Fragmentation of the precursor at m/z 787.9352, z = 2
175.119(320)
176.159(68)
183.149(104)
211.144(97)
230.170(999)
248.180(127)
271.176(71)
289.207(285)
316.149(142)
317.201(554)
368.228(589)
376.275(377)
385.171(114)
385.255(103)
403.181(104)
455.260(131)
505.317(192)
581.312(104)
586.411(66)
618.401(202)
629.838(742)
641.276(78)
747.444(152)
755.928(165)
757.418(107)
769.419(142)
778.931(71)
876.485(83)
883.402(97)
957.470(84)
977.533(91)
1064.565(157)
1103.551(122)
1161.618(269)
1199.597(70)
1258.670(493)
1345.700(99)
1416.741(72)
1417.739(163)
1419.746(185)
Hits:
  (tmt)-SPPSTEELEK(tmt), probability 0.99
PTMs: a TMT 6/10/11-plex tag on the N-terminus and a TMT 6/10/11-plex tag on K10; Matched intensity: 61%; Cleavages seen: 9 of 9; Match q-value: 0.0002; Protein: TBC1 domain family member 30 (blobby, A0A0B4LH08); Location: 1390-1399; Protein's organism: Drosophila melanogaster; Precursor neutral mass: 1573.856 Da; Stretches of unproven order: none
Annotation:
  376.28 y1
  505.32 y2
  618.40 y3
  747.44 y4
  876.49 y5
  977.53 y6
  1064.57 y7
  1161.62 y8
  581.31 y8^2
  1258.67 y9
  629.84 y9^2
  317.20 b1
  957.47 b7
  1199.60 b9
  289.21 a1
  778.93 p-H2O^2
  641.28 internal-PPSTEE
  230.17 intact tag

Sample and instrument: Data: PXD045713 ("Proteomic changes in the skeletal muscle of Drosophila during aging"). The sample was prepared from Drosophila melanogaster. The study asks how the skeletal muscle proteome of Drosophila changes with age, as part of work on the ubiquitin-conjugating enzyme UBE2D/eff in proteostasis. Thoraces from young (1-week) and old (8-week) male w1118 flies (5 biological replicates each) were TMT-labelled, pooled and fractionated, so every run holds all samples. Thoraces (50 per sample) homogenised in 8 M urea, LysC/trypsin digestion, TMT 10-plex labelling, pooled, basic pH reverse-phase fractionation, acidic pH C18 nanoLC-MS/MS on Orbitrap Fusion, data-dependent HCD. Conditions of this sample: run type: fraction series; strain: w1118; material: thorax (skeletal muscle), male; mixed conditions: age 1 week and 8 weeks; fraction: 2. Protease used: trypsin. How were the spectra acquired? On Orbitrap Fusion, using HCD.